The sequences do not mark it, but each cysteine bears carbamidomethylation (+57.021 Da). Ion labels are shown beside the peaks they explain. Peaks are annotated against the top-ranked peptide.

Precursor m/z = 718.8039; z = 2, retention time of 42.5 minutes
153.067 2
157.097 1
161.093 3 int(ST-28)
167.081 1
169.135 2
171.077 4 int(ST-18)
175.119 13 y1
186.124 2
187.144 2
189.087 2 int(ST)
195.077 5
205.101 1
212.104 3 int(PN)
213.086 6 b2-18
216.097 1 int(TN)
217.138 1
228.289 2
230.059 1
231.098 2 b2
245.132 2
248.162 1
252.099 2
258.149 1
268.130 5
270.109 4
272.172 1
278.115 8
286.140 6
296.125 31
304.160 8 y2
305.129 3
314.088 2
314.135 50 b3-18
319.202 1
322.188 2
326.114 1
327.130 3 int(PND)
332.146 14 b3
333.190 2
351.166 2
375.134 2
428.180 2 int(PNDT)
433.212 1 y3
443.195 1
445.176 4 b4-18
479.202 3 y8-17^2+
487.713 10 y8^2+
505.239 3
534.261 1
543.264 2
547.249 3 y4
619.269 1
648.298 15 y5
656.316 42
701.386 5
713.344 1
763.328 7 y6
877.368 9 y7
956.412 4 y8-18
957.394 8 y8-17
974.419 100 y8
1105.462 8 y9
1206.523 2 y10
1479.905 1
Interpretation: [Acetyl]-TSTMPNDTNEER [firm]
PTMs: acetylation on the N-terminus
Backbone bonds with an ion: 10 of 11
From protein: Toll-interacting protein (A0A8R2M014)
Species: Bombyx mori
Measured neutral mass: 1435.593 Da

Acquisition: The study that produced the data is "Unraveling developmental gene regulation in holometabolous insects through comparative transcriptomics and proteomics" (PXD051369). Sampled organism(s): Bombyx mori. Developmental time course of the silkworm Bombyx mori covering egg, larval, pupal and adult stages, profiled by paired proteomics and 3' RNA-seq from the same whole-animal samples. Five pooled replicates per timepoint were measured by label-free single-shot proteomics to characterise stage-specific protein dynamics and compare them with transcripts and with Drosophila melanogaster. Cleavage enzyme: trypsin. The instrument in this experiment was Orbitrap Exploris 480; ions were fragmented by HCD.